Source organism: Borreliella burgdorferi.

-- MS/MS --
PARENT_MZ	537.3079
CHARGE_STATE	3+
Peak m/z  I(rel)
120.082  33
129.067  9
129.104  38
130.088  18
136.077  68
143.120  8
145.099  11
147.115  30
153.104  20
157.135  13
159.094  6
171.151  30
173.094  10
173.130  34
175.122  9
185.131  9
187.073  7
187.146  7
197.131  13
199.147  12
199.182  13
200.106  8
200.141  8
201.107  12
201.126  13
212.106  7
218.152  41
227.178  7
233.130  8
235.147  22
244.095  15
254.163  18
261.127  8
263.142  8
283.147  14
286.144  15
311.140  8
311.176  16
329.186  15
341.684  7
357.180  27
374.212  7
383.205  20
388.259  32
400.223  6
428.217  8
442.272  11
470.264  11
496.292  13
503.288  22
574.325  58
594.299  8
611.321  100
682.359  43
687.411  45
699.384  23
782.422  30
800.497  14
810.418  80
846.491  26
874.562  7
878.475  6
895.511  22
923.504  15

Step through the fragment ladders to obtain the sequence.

The 3+ precursor ion, m/z 537.3079, has neutral mass 1608.902 Da.

y series, C-terminal end first, starting from the mass of water plus a proton (19.018):
y1 147.115: +128.097 = K
y2 218.152: +71.037 = A
y4 388.259: +170.107 = a gap (could be A + V, or G + L/I, in either order)
y5 503.288: +115.029 = maybe D
y6 574.325: +71.037 = A
y7 687.411: +113.086 = L/I
y8 800.497: +113.086 = L/I
Gap between the last y ion and the whole peptide (MH+): 809.41 = an unresolved gap

b-ion ladder, read starting at the N-terminus, from a single proton (1.007):
b2 254.163: +253.156 = a gap (could be P + R, in either order)
b3 383.205: +129.042 = E
b4 496.292: +113.087 = L/I
b5 611.321: +115.029 = D
b6 682.359: +71.038 = A
b7 810.418: +128.059 = Q
b8 923.504: +113.086 = L/I

Sequence with mass gaps: <253.156>ELDAQLLA<115.029><170.107>AK. L is written for L/I.

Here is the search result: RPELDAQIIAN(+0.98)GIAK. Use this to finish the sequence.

Gap 253.156 -> RP (253.154)
Gap 115.029 -> N(+0.98) (115.027)
Gap 170.107 -> GI (170.106)
Calculated mass 1608.884 Da; observed 1608.902 Da.

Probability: 99%
Peak labels: 147.115 [y1] | 218.152 [y2] | 388.259 [y4] | 503.288 [y5] | 574.325 [y6] | 687.411 [y7] | 800.497 [y8] | 254.163 [b2] | 383.205 [b3] | 496.292 [b4] | 611.321 [b5] | 682.359 [b6] | 341.684 [b6++] | 810.418 [b7] | 923.504 [b8] | 129.104 [y1-H2O] | 130.088 [y1-NH3] | 200.141 [y2-H2O] | 201.126 [y2-NH3] | 594.299 [b5-NH3] | 782.422 [a7] | 895.511 [a8] | 157.135 [int(IA-CO)] | 185.131 [int(IA)] | 187.073 [int(DA)] | 199.182 [int(II-CO)] | 200.106 [int(AQ)] | 227.178 [int(II)] | 244.095 [int(AN(+0.98)G)] | 286.144 [int(N(+0.98)GI)] | 357.180 [int(IAN(+0.98)G)] | 428.217 [int(LDAQ)]